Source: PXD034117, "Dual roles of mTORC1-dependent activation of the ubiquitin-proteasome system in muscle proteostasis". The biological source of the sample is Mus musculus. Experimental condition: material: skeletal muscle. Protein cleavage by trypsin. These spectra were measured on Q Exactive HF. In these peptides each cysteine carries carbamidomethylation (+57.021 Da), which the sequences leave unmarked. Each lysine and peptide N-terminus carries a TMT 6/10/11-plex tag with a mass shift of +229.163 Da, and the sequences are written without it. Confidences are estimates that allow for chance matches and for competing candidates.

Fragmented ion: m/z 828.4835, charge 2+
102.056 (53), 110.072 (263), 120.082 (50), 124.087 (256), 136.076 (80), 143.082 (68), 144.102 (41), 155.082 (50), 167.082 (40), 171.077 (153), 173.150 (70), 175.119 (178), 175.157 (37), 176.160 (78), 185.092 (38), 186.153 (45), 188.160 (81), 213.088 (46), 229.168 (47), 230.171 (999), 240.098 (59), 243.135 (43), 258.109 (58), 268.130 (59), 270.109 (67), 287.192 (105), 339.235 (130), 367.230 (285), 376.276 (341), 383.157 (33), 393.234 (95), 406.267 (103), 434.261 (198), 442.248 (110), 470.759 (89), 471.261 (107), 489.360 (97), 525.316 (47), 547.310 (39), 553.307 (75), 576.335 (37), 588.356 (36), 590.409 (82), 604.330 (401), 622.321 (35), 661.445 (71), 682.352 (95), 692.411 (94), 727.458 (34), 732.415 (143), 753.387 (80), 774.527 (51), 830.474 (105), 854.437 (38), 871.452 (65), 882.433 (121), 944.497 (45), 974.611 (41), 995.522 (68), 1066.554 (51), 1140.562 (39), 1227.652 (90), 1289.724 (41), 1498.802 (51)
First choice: HWEAELATLK
Estimated confidence: confident, 99%
Modified residues: only the fixed ones
Error: +4.6 ppm
Intensity explained: 45%
Residues whose order the peaks leave open: none
Identified fragments:
102.056 → immonium E
110.072 → immonium H
230.171 → cleaved tag
339.235 → a1
367.230 → b1
376.276 → y1
489.360 → y2
525.316 → a2
553.307 → b2
590.409 → y3
661.445 → y4
682.352 → b3
753.387 → b4
774.527 → y5
854.437 → a5
882.433 → b5
974.611 → y7
995.522 → b6
1066.554 → b7
1289.724 → y9